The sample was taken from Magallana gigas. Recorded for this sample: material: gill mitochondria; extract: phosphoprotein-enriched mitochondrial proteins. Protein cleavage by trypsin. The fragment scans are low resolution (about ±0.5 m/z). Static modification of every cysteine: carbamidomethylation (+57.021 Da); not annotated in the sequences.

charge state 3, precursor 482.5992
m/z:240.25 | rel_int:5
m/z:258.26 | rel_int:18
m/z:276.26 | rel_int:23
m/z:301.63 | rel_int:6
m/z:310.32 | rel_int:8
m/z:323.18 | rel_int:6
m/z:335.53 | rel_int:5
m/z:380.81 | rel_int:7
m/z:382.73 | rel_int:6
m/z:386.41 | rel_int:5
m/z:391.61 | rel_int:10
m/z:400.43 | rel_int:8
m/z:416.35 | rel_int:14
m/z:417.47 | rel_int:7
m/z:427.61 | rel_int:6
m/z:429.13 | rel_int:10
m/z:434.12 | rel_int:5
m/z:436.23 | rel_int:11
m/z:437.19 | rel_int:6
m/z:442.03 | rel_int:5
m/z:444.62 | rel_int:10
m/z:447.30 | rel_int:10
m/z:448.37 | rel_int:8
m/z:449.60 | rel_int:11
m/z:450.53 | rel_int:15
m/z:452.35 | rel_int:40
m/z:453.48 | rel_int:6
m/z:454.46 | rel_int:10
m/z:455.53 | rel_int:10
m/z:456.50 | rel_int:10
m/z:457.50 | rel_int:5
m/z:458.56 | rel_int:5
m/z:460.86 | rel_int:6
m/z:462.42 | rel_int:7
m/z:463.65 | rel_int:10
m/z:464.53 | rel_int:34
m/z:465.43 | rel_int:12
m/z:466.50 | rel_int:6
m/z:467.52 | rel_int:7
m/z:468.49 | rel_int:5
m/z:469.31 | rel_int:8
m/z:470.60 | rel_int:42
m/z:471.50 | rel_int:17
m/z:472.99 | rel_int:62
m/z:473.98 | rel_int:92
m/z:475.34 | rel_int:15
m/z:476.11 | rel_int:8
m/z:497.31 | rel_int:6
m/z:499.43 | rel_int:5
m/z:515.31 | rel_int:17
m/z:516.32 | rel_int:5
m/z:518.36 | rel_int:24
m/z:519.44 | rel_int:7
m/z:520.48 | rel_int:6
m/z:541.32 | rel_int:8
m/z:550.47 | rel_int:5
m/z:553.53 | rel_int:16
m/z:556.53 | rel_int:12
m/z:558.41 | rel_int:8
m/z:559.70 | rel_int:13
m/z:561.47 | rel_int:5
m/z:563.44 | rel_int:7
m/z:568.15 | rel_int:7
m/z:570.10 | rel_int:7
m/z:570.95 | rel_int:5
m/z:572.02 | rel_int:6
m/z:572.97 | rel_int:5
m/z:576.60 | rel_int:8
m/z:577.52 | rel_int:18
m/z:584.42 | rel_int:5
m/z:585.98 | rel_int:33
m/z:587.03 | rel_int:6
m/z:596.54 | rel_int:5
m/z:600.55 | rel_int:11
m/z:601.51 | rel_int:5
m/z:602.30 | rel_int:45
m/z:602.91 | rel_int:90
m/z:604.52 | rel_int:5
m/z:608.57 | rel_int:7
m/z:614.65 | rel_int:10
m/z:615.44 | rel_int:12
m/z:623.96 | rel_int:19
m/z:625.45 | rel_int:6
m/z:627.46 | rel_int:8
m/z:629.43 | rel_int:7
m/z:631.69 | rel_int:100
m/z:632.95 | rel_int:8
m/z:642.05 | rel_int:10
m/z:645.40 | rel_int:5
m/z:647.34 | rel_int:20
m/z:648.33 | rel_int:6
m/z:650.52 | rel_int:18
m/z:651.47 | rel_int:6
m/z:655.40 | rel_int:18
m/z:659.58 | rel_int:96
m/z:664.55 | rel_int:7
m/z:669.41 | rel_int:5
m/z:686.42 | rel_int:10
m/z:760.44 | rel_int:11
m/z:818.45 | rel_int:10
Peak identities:
ion	m/z
y11++	659.58
b8++	464.53
b10++	585.98
y4	518.36
y2	276.26
y5	647.34
y10++	623.96
b11++ or y11-H2O++	650.52
y6	760.44
b6	686.42
b5-NH3	541.32
b5	558.41
y4 isotope	519.44
y5 isotope	648.33
Sequence: KAQTEKLELEEK (99%)
Modifications: none; Mass error: -1.1 ppm; Matched intensity: 22%; Bond coverage: 7 of 11; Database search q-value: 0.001; Order not shown by the fragments: Q3-E5, L9-E10, E11-K12